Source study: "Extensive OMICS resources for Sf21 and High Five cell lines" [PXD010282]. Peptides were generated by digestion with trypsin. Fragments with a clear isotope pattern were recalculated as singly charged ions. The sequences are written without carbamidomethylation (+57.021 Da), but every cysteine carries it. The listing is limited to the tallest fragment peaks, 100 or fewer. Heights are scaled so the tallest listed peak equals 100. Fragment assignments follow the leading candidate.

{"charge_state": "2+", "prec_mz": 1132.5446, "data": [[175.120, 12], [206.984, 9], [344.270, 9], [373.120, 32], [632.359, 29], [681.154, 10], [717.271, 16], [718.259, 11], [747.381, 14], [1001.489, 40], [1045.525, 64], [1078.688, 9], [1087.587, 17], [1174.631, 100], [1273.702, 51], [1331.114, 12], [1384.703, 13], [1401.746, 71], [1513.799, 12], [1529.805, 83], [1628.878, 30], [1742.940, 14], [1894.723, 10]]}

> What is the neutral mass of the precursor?
In daltons, 2263.075, from (m/z − 1.00728) × 2.

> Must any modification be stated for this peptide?
Yes, the peptide has oxidation on M2.

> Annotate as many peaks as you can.
- 175.120: y1 +R
- 632.359: y5
- 747.381: y6 +D
- 1087.587: y9 +QLV
- 1174.631: y10 +S
- 1273.702: y11 +V
- 1401.746: y12 +Q
- 1529.805: y13 +Q
- 1628.878: y14 +V
- 1742.940: y15 +N
- 1384.703: y12-NH3
- 373.120: b3-H2O
- 717.271: b6-H2O
- 718.259: b6-NH3

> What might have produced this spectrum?
EM(ox)NMNVQQVSQLVDNMLVR
Assignment confidence: 90%
Next best: EMNM(ox)NVQQVSQLVDNMLVR (prob. 10%)
Localization is not certain.